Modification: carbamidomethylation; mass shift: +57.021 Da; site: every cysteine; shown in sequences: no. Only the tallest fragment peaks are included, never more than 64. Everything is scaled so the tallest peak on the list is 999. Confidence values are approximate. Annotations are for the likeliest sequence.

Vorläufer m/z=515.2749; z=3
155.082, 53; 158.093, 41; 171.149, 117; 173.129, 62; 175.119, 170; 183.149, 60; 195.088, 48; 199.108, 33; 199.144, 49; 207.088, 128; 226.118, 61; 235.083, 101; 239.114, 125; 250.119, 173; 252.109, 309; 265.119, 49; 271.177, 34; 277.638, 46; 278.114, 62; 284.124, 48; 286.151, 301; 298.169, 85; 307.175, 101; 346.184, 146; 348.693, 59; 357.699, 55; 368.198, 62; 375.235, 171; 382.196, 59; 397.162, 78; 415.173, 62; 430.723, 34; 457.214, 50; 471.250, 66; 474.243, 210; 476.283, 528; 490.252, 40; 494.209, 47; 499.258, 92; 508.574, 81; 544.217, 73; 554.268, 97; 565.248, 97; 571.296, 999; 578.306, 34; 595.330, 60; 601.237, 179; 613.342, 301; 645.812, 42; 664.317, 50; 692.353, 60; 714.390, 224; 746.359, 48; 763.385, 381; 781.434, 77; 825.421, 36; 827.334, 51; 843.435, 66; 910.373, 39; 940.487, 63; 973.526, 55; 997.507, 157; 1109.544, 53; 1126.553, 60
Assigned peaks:
  571.30 y6+
  763.39 b7+
  286.15 y6++
  474.24 y5+
  346.18 y4+
  171.15 a2+
  554.27 y6-NH3+
  781.43 y8+
  692.35 b6+
  382.20 b7++
  973.53 b9+
  457.21 y5-NH3+
  199.14 b2+
  746.36 b7-NH3+
  494.21 internal NQHN
  277.64 y6-NH3++
  578.31 b5+
  430.72 b8++
Interpretation: VVNQHNAPIPQGGRG
Conf.: 0.99
Other contenders: none close
Modifications: none
Precursor mass error: +0.9 ppm
Matched intensity: 38%
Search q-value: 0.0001
Protein match: Protein transport protein Sec23A (Sec23a, Q01405)
Taxon: Mus musculus
Neutral mass: 1542.803 Da
Residues the ladder does not order: N3-H5, G12-G15

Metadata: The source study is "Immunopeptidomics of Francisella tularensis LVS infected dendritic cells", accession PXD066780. Proteolytic digestion was not part of the sample preparation. MS used: Q Exactive.